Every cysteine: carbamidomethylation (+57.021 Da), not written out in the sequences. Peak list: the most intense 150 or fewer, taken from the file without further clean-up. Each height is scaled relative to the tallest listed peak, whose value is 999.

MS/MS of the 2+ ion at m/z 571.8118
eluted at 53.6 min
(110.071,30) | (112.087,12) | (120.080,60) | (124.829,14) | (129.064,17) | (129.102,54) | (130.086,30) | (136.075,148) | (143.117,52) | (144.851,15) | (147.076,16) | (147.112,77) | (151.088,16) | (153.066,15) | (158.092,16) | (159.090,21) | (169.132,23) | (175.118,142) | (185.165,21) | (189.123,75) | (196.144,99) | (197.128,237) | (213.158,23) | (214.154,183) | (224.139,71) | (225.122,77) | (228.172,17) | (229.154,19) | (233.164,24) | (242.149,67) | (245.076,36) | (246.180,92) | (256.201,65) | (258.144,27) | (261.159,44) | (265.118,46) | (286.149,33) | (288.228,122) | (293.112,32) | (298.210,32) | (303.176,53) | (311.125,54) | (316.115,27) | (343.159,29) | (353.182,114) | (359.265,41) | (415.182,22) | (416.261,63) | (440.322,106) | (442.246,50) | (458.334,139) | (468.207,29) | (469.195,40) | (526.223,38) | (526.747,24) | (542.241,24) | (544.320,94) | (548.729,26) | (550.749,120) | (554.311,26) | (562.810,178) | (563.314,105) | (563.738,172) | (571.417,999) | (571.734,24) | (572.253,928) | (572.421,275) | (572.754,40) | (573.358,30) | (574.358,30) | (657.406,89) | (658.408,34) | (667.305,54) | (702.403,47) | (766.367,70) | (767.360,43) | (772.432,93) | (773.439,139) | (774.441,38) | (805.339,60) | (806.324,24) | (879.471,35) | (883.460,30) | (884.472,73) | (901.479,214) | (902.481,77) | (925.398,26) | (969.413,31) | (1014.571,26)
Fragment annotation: y1 at 175.118; y2 at 303.176; y3 at 416.261; y4 at 544.320; y5 at 657.406; y6 at 772.432; y7 at 901.479; y8 at 1014.571; b2 at 242.149; y1-NH3 at 158.092; y2-NH3 at 286.149; y7-H2O at 883.460; b2-H2O at 224.139; b2-NH3 at 225.122; b3-H2O at 353.182; b4-H2O at 468.207; b4-NH3 at 469.195; a2 at 214.154; precursor-H2O^2+ at 562.810; immonium R-NH3 at 112.087; precursor-H2O^2+ 13C at 563.314; y5 13C at 658.408; y7 13C at 902.481
Top hit: QLEDLQIQR
Estimated confidence: 0.99
Modified residues: none
Molecular formula: C48H83N15O17
Monoisotopic mass: 1141.6091 Da
Mass error: -0.1 ppm
Explained intensity: 25%
Residues whose order the peaks leave open: none

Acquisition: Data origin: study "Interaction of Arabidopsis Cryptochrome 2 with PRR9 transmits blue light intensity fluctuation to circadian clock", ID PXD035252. The biological material was derived from Arabidopsis thaliana. The study asks how blue light intensity reaches the Arabidopsis circadian clock, showing that CRY2 binds the clock protein PRR9 and limits its phosphorylation. Immunoprecipitation-mass spectrometry of PRR9-GFP from blue-light-exposed transgenic seedlings, in biological replicates, was used to map in vivo PRR9 phosphorylation sites. Experimental condition: genotype: PRR9:PRR9-GFP transgenic; material: seedlings; treatment: blue light 40 µmol m-2 s-1; time: 5 h blue light from ZT0 (ZT5); medium: MS medium with 3% sucrose; extract: GFP-Trap immunoprecipitation of PRR9-GFP, on-bead trypsin digest. Digest: trypsin. Fragment spectra were generated by HCD and measured on Orbitrap Fusion Lumos.